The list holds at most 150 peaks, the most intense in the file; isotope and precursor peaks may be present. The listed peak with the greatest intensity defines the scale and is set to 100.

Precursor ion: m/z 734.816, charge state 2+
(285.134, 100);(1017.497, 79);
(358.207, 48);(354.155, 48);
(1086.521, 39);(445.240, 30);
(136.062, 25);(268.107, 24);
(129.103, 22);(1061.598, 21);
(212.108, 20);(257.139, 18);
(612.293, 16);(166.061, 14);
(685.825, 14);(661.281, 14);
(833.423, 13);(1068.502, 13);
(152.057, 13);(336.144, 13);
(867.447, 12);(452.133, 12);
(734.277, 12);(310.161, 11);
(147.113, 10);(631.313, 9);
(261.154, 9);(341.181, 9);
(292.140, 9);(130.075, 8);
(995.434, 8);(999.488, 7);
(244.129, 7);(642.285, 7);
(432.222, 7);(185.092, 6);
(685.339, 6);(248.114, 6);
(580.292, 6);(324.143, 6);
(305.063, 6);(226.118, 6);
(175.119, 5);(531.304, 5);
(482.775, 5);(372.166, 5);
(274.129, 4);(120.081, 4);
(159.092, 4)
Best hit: FHS(+79.97)PSTTWSPNK
Match confidence: 99%
Close rivals: -
PTMs: phosphorylation on S3
Calculated mass: 1467.6184 Da
Share of listed intensity explained: 64%
Species: Homo sapiens
Observed mass: 1467.617 Da
Ion assignments:
| m/z | ion |
|---|---|
| 147.113 | y1 |
| 261.154 | y2 |
| 358.207 | y3 |
| 445.240 | y4 |
| 631.313 | y5 |
| 1017.497 | y9 |
| 661.281 | y11²⁺ |
| 285.134 | b2 |
| 452.133 | b3 |
| 129.103 | y1-H2O |
| 244.129 | y2-NH3 |
| 341.181 | y3-NH3 |
| 999.488 | y9-H2O |
| 1086.521 | y10-H3PO4 |
| 612.293 | y11-H3PO4²⁺ |
| 354.155 | b3-H3PO4 |
| 257.139 | a2 |
| 685.825 | precursor-H3PO4²⁺ |
| 185.092 | int(PS) |
| 305.063 | int(HS(+79.97)) |
| 120.081 | imm F |
| 159.092 | imm W |

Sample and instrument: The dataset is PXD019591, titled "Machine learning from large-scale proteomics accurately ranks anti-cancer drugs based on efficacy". Source organism: Homo sapiens. Conditions of this sample: material: cancer cell line. Proteins were cut into peptides with trypsin. The peptides were measured on Q Exactive Plus.